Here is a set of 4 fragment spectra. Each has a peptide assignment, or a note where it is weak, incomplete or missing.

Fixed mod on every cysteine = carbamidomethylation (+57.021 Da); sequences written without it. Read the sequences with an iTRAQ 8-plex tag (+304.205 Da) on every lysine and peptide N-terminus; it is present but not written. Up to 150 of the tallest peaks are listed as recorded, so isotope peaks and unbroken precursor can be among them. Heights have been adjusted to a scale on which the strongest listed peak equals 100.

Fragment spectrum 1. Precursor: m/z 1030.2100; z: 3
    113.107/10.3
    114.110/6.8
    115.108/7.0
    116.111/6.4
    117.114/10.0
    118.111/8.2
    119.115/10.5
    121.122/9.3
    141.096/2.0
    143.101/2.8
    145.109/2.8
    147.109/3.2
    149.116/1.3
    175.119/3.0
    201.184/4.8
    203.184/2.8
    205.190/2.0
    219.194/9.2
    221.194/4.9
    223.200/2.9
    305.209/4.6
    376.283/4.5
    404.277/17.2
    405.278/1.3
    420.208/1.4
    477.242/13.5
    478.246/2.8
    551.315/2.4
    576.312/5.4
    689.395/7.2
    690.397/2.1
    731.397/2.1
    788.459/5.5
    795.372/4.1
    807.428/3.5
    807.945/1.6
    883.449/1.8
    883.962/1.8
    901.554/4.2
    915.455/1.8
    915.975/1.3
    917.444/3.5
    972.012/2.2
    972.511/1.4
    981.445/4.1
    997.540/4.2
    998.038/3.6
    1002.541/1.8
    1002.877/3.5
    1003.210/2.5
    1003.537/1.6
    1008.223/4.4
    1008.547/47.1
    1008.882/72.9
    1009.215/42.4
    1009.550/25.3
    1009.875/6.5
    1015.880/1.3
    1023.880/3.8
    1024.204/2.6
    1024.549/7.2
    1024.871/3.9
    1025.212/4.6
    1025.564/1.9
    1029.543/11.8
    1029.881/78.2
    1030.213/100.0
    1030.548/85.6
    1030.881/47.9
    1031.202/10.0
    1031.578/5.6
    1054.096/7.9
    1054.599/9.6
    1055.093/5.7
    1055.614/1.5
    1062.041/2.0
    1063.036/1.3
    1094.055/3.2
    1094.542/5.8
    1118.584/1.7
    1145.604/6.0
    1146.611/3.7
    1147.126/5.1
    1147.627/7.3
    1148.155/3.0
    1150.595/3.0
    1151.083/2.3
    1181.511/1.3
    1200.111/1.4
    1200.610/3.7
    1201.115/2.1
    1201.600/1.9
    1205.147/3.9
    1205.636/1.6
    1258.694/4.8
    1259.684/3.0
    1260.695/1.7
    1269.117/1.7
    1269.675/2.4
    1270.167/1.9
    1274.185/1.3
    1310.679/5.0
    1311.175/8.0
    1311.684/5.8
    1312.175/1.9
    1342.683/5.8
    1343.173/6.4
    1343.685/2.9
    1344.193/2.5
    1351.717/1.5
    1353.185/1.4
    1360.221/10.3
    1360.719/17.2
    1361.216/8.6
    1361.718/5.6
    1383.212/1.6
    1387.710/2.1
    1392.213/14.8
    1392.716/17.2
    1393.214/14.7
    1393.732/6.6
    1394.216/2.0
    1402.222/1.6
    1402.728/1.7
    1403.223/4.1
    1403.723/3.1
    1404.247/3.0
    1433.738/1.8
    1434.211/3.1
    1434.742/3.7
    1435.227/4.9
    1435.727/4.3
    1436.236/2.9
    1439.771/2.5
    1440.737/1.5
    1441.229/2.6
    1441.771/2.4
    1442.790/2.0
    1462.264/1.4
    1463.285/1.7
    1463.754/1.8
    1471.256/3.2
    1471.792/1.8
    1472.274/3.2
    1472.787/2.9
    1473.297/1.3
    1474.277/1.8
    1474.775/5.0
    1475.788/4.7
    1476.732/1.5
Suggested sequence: VM[Oxidation]EDADLSKSEIDEIVLVGGSTR via the M+1 peak
How sure: 0.99
Other candidates: none in contention
Monoisotopic mass: 3086.6267 Da
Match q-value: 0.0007
Species: Phaeodactylum tricornutum
Observed mass: 3087.608 Da (M+1 peak)
Assignments:
| m/z | ion |
|---|---|
| 175.119 | y1 |
| 477.242 | y5 |
| 576.312 | y6 |
| 689.395 | y7 |
| 788.459 | y8 |
| 901.554 | y9 |
| 1145.604 | y11 |
| 1258.694 | y12 |
| 1474.775 | y14 |
| 997.540 | y16++ |
| 1054.096 | y17++ |
| 1342.683 | y22++ |
| 404.277 | b1 |
| 551.315 | b2 |
| 795.372 | b4 |
| 981.445 | b6 |
| 1094.542 | b7 |
| 807.428 | b9++ |
| 915.455 | b11++ |
| 972.012 | b12++ |
| 1094.055 | b14++ |
| 1150.595 | b15++ |
| 1200.111 | b16++ |
| 1310.679 | y22-CH4SO++ |
| 917.444 | b6-CH4SO |
| 376.283 | a1 |
| 1008.547 | precursor-CH4SO+++ |
| 1023.880 | precursor-H2O+++ |
| 1029.881 | precursor+++ |
| 305.209 | whole tag |
| 113.107 | reporter ion |
| 114.110 | reporter ion |
| 115.108 | reporter ion |
| 116.111 | reporter ion |
| 117.114 | reporter ion |
| 118.111 | reporter ion |
| 119.115 | reporter ion |
| 121.122 | reporter ion |
| 405.278 | b1 M+1 |
| 478.246 | y5 M+1 |
| 690.397 | y7 M+1 |
| 972.511 | b12++ M+1 |
| 998.038 | y16++ M+1 |
| 1008.882 | precursor-CH4SO+++ M+1 |
| 1009.215 | precursor-CH4SO+++ M+2 |
| 1009.550 | precursor-CH4SO+++ M+3 |
| 1030.213 | precursor+++ M+1 |
| 1030.548 | precursor+++ M+2 |
| 1030.881 | precursor+++ M+3 |
| 1054.599 | y17++ M+1 |
| 1055.093 | y17++ M+2 |
| 1146.611 | y11 M+1 |
| 1200.610 | b16++ M+1 |
| 1201.115 | b16++ M+2 |
| 1311.175 | y22-CH4SO++ M+1 |
| 1311.684 | y22-CH4SO++ M+2 |
| 1312.175 | y22-CH4SO++ M+3 |
| 1343.173 | y22++ M+1 |
| 1343.685 | y22++ M+2 |
| 1344.193 | y22++ M+3 |
| 1475.788 | y14 M+1 |

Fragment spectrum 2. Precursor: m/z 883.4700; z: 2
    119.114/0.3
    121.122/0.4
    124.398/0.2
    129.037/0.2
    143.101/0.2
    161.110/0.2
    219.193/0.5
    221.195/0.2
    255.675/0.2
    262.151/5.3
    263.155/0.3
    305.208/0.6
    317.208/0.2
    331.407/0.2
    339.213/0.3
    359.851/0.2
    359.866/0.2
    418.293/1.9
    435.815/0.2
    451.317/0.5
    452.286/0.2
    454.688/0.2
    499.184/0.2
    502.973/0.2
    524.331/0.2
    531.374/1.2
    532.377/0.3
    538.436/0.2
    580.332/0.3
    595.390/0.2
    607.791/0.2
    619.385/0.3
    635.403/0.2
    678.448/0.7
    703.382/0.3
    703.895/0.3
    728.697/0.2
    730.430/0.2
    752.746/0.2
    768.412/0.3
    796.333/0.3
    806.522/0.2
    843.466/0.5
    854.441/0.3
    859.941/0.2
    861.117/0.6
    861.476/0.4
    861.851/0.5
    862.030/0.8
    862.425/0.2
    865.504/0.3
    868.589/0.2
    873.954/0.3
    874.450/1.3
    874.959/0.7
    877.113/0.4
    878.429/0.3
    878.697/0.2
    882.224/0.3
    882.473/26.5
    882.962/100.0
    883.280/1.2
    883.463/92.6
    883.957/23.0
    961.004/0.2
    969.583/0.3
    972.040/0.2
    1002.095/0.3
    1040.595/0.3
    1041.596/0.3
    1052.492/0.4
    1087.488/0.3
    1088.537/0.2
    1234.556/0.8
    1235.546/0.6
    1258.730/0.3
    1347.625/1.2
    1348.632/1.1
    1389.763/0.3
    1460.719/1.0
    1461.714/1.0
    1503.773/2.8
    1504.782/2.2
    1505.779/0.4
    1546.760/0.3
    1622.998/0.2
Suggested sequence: LIFQYASFNN[Deamidated]SR via the M+1 peak
How sure: 0.90
Other candidates: none in contention
Monoisotopic mass: 1763.9149 Da
Species: Phaeodactylum tricornutum
Observed mass: 1764.925 Da (M+1 peak)
Assignments:
| m/z | ion |
|---|---|
| 262.151 | y2 |
| 1087.488 | y9 |
| 1234.556 | y10 |
| 1347.625 | y11 |
| 418.293 | b1 |
| 531.374 | b2 |
| 678.448 | b3 |
| 806.522 | b4 |
| 969.583 | b5 |
| 1040.595 | b6 |
| 1503.773 | b10 |
| 873.954 | precursor-H2O++ |
| 874.450 | precursor-NH3++ |
| 882.962 | precursor++ |
| 119.114 | reporter ion |
| 121.122 | reporter ion |
| 263.155 | y2 M+1 |
| 532.377 | b2 M+1 |
| 874.959 | precursor-NH3++ M+1 |
| 883.463 | precursor++ M+1 |
| 883.957 | precursor++ M+2 |
| 1041.596 | b6 M+1 |
| 1348.632 | y11 M+1 |
| 1504.782 | b10 M+1 |
| 1505.779 | b10 M+2 |

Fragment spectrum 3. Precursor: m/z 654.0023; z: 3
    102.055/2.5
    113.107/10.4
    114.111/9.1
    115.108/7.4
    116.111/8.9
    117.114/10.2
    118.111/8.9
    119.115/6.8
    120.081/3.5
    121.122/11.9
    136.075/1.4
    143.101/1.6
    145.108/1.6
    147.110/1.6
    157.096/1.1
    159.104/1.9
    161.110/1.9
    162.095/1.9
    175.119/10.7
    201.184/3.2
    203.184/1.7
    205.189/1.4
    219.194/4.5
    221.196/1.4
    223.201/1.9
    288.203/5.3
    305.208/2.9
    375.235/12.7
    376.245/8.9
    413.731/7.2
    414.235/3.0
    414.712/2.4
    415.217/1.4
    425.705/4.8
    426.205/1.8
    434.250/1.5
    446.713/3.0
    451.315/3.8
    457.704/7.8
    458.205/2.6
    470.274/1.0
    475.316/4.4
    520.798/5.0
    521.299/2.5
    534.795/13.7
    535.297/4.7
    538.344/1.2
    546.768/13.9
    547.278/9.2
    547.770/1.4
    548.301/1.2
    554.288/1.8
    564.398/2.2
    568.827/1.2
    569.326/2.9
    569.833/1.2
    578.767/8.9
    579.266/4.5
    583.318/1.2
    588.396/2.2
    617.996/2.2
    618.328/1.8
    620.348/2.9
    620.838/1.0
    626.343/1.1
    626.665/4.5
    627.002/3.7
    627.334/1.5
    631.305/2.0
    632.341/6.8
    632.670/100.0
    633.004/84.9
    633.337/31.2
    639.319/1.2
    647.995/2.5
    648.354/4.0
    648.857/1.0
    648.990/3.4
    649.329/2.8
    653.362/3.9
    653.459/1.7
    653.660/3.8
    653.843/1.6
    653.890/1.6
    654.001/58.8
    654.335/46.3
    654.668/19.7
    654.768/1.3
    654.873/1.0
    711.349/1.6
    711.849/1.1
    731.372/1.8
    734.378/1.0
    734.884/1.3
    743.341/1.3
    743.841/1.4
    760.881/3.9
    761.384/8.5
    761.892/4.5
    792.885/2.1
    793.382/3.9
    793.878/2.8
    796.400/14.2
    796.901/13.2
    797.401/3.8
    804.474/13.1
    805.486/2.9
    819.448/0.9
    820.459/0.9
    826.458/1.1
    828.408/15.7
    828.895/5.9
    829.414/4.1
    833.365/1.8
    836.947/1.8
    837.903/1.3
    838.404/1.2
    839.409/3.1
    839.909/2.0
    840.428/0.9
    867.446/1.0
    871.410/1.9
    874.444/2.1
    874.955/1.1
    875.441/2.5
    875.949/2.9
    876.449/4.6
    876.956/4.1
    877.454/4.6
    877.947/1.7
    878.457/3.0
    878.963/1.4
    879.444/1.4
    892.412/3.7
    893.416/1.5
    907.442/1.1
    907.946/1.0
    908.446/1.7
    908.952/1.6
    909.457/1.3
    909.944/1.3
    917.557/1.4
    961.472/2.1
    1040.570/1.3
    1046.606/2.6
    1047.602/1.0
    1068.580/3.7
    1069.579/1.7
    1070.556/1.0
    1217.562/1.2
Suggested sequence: AVLTDLEPGTM[Oxidation]DSIR with a sodium ion in place of a proton (+21.982 Da); the site is not settled
How sure: 0.75
Other candidates: AVLTDLEP[Oxidation]GTMDSIR and a sodium ion in place of a proton (+21.982 Da), position not fixed by the fragments (confidence 0.15)
Observed mass: 1958.985 Da
Assignments, taking the likeliest candidate:
| m/z | ion |
|---|---|
| 175.119 | y1 |
| 288.203 | y2 |
| 375.235 | y3 |
| 892.412 | y8 |
| 446.713 | y8++ |
| 578.767 | y10++ |
| 458.205 | y12+++ |
| 743.341 | y13++ |
| 792.885 | y14++ |
| 376.245 | b1 |
| 475.316 | b2 |
| 588.396 | b3 |
| 804.474 | b5 |
| 917.557 | b6 |
| 1068.580 | b7 |
| 414.712 | y8-CH4SO++ |
| 546.768 | y10-CH4SO++ |
| 711.349 | y13-CH4SO++ |
| 760.881 | y14-CH4SO++ |
| 632.670 | precursor-CH4SO+++ |
| 647.995 | precursor-H2O+++ |
| 654.001 | precursor+++ |
| 113.107 | reporter ion |
| 114.111 | reporter ion |
| 115.108 | reporter ion |
| 116.111 | reporter ion |
| 117.114 | reporter ion |
| 118.111 | reporter ion |
| 119.115 | reporter ion |
| 121.122 | reporter ion |
| 415.217 | y8-CH4SO++ M+1 |
| 579.266 | y10++ M+1 |
| 633.004 | precursor-CH4SO+++ M+1 |
| 633.337 | precursor-CH4SO+++ M+2 |
| 654.335 | precursor+++ M+1 |
| 654.668 | precursor+++ M+2 |
| 711.849 | y13-CH4SO++ M+1 |
| 743.841 | y13++ M+1 |
| 793.382 | y14++ M+1 |
| 793.878 | y14++ M+2 |
| 893.416 | y8 M+1 |
| 1069.579 | b7 M+1 |

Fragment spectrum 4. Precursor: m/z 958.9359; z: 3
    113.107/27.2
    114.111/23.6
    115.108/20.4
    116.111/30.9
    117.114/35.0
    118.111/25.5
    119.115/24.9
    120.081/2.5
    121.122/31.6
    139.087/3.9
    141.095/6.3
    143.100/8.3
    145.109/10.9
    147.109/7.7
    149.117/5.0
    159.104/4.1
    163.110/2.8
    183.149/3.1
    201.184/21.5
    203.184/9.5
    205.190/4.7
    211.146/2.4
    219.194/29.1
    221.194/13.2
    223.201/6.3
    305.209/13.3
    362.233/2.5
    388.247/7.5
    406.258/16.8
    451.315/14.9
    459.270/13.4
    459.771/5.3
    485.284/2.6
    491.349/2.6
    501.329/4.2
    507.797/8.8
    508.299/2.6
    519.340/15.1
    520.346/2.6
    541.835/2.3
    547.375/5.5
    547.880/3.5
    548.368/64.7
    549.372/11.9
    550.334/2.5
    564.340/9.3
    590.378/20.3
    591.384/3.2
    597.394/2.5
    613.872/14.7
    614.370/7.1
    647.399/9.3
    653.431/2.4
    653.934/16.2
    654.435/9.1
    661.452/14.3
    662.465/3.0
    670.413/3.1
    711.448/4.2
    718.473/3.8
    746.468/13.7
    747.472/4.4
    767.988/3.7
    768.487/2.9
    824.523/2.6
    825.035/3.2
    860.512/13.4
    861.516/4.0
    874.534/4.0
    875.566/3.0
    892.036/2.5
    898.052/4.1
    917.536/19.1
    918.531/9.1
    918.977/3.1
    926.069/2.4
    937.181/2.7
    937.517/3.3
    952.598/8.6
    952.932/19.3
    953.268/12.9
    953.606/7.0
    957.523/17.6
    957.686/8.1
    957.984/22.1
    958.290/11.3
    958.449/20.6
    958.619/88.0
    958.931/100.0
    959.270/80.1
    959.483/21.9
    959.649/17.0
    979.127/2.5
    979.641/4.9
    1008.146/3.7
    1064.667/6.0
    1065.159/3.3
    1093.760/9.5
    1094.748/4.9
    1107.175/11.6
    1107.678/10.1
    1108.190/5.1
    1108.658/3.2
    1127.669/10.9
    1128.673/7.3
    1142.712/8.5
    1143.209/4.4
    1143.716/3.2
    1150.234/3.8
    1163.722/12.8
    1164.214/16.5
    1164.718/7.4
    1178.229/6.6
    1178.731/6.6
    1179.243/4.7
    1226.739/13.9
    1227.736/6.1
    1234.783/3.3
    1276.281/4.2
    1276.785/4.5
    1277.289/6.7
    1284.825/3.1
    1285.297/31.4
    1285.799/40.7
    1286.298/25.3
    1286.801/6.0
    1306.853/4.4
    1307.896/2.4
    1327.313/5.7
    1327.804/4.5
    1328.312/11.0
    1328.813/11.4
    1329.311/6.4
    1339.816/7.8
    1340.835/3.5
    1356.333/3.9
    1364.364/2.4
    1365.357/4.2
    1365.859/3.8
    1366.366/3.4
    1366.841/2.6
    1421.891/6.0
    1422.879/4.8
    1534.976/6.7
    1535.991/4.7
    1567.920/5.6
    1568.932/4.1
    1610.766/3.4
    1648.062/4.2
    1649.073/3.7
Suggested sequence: TIAGVNGPLVILDNVKLPK via the M+1 peak
How sure: 0.99
Other candidates: none in contention
Monoisotopic mass: 2872.7882 Da
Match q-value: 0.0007
Species: Phaeodactylum tricornutum
Observed mass: 2873.786 Da (M+1 peak)
Assignments:
| m/z | ion |
|---|---|
| 451.315 | y1 |
| 548.368 | y2 |
| 661.452 | y3 |
| 1093.760 | y4 |
| 547.375 | y4++ |
| 1306.853 | y6 |
| 653.934 | y6++ |
| 1421.891 | y7 |
| 711.448 | y7++ |
| 1534.976 | y8 |
| 767.988 | y8++ |
| 1648.062 | y9 |
| 824.523 | y9++ |
| 979.127 | y12++ |
| 1064.667 | y14++ |
| 1142.712 | y16++ |
| 1178.229 | y17++ |
| 1234.783 | y18++ |
| 406.258 | b1 |
| 519.340 | b2 |
| 590.378 | b3 |
| 647.399 | b4 |
| 746.468 | b5 |
| 860.512 | b6 |
| 917.536 | b7 |
| 1127.669 | b9 |
| 1226.739 | b10 |
| 1339.816 | b11 |
| 1567.920 | b13 |
| 1107.175 | b16++ |
| 1163.722 | b17++ |
| 501.329 | b2-H2O |
| 491.349 | a2 |
| 718.473 | a5 |
| 952.598 | precursor-H2O+++ |
| 952.932 | precursor-NH3+++ |
| 305.209 | whole tag |
| 113.107 | reporter ion |
| 114.111 | reporter ion |
| 115.108 | reporter ion |
| 116.111 | reporter ion |
| 117.114 | reporter ion |
| 118.111 | reporter ion |
| 119.115 | reporter ion |
| 121.122 | reporter ion |
| 520.346 | b2 M+1 |
| 547.880 | y4++ M+1 |
| 549.372 | y2 M+1 |
| 591.384 | b3 M+1 |
| 654.435 | y6++ M+1 |
| 747.472 | b5 M+1 |
| 768.487 | y8++ M+1 |
| 861.516 | b6 M+1 |
| 953.268 | precursor-NH3+++ M+1 |
| 953.606 | precursor-NH3+++ M+2 |
| 1107.678 | b16++ M+1 |
| 1128.673 | b9 M+1 |
| 1143.209 | y16++ M+1 |
| 1143.716 | y16++ M+2 |
| 1164.214 | b17++ M+1 |
| 1164.718 | b17++ M+2 |
| 1178.731 | y17++ M+1 |
| 1179.243 | y17++ M+2 |
| 1227.736 | b10 M+1 |
| 1535.991 | y8 M+1 |
| 1568.932 | b13 M+1 |
| 1649.073 | y9 M+1 |

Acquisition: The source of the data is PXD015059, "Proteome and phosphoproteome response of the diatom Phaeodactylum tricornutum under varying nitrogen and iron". Sample organism: Phaeodactylum tricornutum. Protein digestion was performed with trypsin. These spectra were measured on LTQ Orbitrap Velos.